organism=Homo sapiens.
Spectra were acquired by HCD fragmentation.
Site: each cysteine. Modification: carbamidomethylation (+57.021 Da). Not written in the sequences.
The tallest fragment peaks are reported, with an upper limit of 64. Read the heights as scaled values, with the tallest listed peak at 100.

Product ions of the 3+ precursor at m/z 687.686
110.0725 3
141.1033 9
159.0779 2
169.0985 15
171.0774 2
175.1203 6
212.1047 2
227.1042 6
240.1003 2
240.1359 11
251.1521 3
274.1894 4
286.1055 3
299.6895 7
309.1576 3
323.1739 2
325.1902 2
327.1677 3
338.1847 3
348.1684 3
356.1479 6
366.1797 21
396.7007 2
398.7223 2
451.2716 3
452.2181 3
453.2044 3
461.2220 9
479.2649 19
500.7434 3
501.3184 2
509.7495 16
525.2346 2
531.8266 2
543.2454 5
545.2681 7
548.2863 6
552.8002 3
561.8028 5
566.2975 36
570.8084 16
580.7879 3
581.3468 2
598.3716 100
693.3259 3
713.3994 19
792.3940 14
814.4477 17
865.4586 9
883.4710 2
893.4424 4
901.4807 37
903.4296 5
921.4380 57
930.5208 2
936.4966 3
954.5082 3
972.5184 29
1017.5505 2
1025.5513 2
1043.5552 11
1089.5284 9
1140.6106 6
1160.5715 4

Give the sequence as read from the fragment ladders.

Precursor at m/z 687.686 and 3+, hence neutral mass 2060.036 Da.

y series, read from the C-terminus, starting from water plus a proton (19.018):
y1 175.1203: +156.1025 = R
y2 274.1894: +99.0691 = V
y4 501.3184: +227.1290 = possibly A + R, or L/I + N, or Q + V
y5 598.3716: +97.0532 = P
y6 713.3994: +115.0278 = D
y7 814.4477: +101.0483 = T
y8 901.4807: +87.0330 = S
y9 972.5184: +71.0377 = A
y10 1043.5552: +71.0368 = A
y11 1140.6106: +97.0554 = P
Last y ion to whole peptide (MH+): 920.43 = an unresolved gap

b ladder as read from the N-terminus, with a proton (1.007) as the base:
b? 366.1797: +365.1724 = an unresolved gap
b? 479.2649: +113.0852 = L/I
b? 566.2975: +87.0326 = S
b? 792.3940: +226.0965 = possibly E + P
b? 921.4380: +129.0440 = E
b? 1089.5284: +168.0904 = possibly A + P
b? 1160.5715: +71.0431 = A

So far the sequence reads [365.1724 Da]LS[226.0965 Da]EPAASTDP[227.1290 Da]VR, with masses in place of the unread parts. L stands for leucine or isoleucine, which have the same mass.

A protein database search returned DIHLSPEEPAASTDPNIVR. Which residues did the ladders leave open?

Gap 365.1724 -> DIH (365.170)
Gap 226.0965 -> PE (226.095)
Gap 227.1290 -> NI (227.127)
The peptide's calculated mass is 2060.017 Da.

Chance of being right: 99%
Peak identities: immonium H = 110.0725 | int(PA-CO) = 141.1033 | int(AS) = 159.0779 | int(PA) = 169.0985 | y1 = 175.1203 | int(PN) = 212.1047 | int(PE) = 227.1042 | b4 2+ = 240.1359 | int(IH) = 251.1521 | y2 = 274.1894 | y5 2+ = 299.6895 | b6-H2O 2+ = 323.1739 | int(PNI) = 325.1902 | int(PAAS) = 327.1677 | a3 = 338.1847 | b3-H2O = 348.1684 | int(PEE) = 356.1479 | b3 = 366.1797 | b7 2+ = 396.7007 | y7-H2O 2+ = 398.7223 | a4 = 451.2716 | b8-H2O 2+ = 452.2181 | int(PEEP) = 453.2044 | b8 2+ = 461.2220 | b4 = 479.2649 | b9-H2O 2+ = 500.7434 | y4 = 501.3184 | b9 2+ = 509.7495 | int(PAASTD) = 543.2454 | b10 2+ = 545.2681 | b5-H2O = 548.2863 | y11-H2O 2+ = 561.8028 | b5 = 566.2975 | y11 2+ = 570.8084 | b11 2+ = 580.7879 | y5-NH3 = 581.3468 | y5 = 598.3716 | y6 = 713.3994 | b7 = 792.3940 | y7 = 814.4477 | y8-H2O = 883.4710 | a8 = 893.4424 | y8 = 901.4807 | b8-H2O = 903.4296 | b8 = 921.4380 | y9-H2O = 954.5082 | y9 = 972.5184 | y10-H2O = 1025.5513 | y10 = 1043.5552 | b10 = 1089.5284 | y11 = 1140.6106 | b11 = 1160.5715